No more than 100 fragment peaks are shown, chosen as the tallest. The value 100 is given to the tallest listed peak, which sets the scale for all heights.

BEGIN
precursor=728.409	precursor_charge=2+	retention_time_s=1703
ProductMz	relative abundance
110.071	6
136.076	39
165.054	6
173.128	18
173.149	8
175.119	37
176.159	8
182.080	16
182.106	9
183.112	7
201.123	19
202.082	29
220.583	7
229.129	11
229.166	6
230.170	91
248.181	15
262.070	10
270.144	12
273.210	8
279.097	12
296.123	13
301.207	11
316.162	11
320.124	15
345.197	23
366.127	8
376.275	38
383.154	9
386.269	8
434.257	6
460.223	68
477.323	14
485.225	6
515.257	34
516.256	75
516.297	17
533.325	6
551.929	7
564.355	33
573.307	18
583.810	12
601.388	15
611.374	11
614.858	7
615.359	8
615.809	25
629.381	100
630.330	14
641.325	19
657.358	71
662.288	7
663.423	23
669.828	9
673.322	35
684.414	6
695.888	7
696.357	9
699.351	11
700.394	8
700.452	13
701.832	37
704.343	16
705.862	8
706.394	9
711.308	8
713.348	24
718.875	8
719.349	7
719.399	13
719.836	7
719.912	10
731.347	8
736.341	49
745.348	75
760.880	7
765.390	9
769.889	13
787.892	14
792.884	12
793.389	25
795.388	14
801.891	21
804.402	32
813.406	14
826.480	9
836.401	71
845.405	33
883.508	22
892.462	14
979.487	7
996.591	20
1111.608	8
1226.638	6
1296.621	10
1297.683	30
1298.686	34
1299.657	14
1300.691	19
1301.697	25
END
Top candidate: [TMT6plex]-DDLGYVSTK[TMT6plex]
Probability correct: 99%
Competing matches: none
Chemical formula: C59[13C]8H108N12[15N]2O21 | Monoisotopic mass: 1454.8023 Da | Matched intensity: 25% | Backbone bonds with an ion: 8 of 8 | Stretches of unproven order: none
Assigned peaks:
376.275,y1
477.323,y2
564.355,y3
663.423,y4
826.480,y5
883.508,y6
996.591,y7
1111.608,y8
345.197,b1
460.223,b2
573.307,b3
630.330,b4
793.389,b5
892.462,b6
979.487,b7
719.399,precursor-H2O^2
136.076,immonium Y
230.170,whole tag

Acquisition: The sample comes from Oceanidesulfovibrio marinus. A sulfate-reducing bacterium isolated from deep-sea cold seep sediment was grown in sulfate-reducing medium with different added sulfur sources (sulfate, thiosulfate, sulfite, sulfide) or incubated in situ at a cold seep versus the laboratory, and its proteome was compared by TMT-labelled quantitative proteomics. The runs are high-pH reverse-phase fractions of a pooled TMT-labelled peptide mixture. Sample details: run type: fraction series; strain: CS1; material: cells. The protein sample was treated with trypsin for digestion. The fragmentation method was HCD, and the measurements were made on Q Exactive Plus.